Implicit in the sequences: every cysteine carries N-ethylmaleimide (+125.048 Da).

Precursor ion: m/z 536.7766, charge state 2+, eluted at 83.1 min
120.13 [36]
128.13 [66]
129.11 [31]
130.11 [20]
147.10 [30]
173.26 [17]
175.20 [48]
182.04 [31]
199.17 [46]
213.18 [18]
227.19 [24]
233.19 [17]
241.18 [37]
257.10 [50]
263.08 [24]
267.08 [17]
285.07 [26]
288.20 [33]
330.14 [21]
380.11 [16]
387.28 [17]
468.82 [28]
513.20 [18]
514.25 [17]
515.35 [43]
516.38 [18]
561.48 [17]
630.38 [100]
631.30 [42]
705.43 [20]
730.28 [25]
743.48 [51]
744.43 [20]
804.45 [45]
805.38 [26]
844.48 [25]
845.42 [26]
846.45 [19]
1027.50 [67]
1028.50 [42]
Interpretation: CTLDQVIR
Confidence: 99%
PTMs: only the fixed ones; Elemental formula: C45H77N13O15S; Theoretical neutral mass: 1071.5383 Da; Error: +0.3 ppm; Cleavages seen: 7 of 7; Protein match: Tyrosine-protein phosphatase non-receptor type 14 (PTPN14, Q15678); Protein's organism: Homo sapiens; Observed mass: 1071.539 Da; Stretches of unproven order: none
Annotation: 630.38 y5; 743.48 y6; 175.20 y1; 515.35 y4; 631.30 y5 M+1; 288.20 y2; 844.48 y7; 330.14 b2; 744.43 y6 M+1; 516.38 y4 M+1; 387.28 y3

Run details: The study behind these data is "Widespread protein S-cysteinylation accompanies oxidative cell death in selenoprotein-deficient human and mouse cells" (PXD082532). Species in the dataset: Homo sapiens and Mus musculus. Experimental condition: extract: in-gel tryptic digest. The enzyme used for digestion was trypsin. Note that the data were acquired on Orbitrap Fusion Lumos with HCD fragmentation. Fragments were measured at unit resolution, so match them within 0.5 m/z.